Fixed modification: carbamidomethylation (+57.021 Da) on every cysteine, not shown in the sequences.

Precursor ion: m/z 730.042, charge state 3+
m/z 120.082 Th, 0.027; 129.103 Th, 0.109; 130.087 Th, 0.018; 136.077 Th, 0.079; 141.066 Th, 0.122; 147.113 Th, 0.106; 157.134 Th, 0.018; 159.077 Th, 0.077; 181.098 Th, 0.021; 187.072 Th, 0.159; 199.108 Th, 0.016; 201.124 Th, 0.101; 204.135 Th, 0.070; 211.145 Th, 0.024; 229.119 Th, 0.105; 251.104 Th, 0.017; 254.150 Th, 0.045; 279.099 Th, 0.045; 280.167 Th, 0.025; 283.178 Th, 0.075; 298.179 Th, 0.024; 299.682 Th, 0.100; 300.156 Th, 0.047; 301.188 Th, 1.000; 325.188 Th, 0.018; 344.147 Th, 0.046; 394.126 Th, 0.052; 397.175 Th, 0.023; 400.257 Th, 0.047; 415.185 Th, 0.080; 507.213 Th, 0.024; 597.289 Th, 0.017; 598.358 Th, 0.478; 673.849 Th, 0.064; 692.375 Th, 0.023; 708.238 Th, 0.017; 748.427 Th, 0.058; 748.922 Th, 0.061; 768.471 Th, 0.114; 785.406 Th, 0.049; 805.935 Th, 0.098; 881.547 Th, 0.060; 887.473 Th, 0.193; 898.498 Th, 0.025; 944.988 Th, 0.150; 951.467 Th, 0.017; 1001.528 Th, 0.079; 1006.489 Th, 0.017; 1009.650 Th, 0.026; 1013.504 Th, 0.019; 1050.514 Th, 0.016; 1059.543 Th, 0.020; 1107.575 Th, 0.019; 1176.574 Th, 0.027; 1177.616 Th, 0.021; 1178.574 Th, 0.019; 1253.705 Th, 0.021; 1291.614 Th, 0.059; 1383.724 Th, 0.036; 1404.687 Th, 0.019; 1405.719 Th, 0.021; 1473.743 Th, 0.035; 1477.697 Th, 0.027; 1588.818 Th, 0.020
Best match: ADLDYDIEEDKLGIPTVPGK (0.99)
Matched intensity: 84%; Bond coverage: 15 of 19; Source protein: PRKCA-binding protein (PICK1, Q9NRD5); Residues: 3-22; Precursor neutral mass: 2187.104 Da
Annotation: y_1-H2O = 129.10, y_1-NH3 = 130.09, immonium Y = 136.08, y_1 = 147.11, a_2 = 159.08, internal PT-H2O = 181.10, b_2 = 187.07, internal PT = 199.11, internal TV = 201.12, y_2 = 204.14, internal IP = 211.15, internal DL = 229.12, internal DY-CO = 251.10, internal VPG = 254.15, internal DY = 279.10, internal PTV-H2O = 280.17, y_3-H2O = 283.18, internal PTV = 298.18, y_6²⁺ = 299.68, b_3 = 300.16, y_3 = 301.19, internal DLD = 344.15, internal DYD = 394.13, b_4-H2O = 397.18, y_4 = 400.26, b_4 = 415.19, internal DLDY = 507.21, y_6 = 598.36, y_14²⁺ = 748.43, y_14²⁺ isotope = 748.92, y_8 = 768.47, y_15²⁺ = 805.94, y_9 = 881.55, y_16²⁺ = 887.47, y_17²⁺ = 944.99, y_18²⁺ = 1001.53, y_10 = 1009.65, y_19-NH3²⁺ = 1050.51, y_12 = 1253.71, b_13 = 1477.70

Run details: The biological material was derived from Homo sapiens. Fragmentation was done with HCD.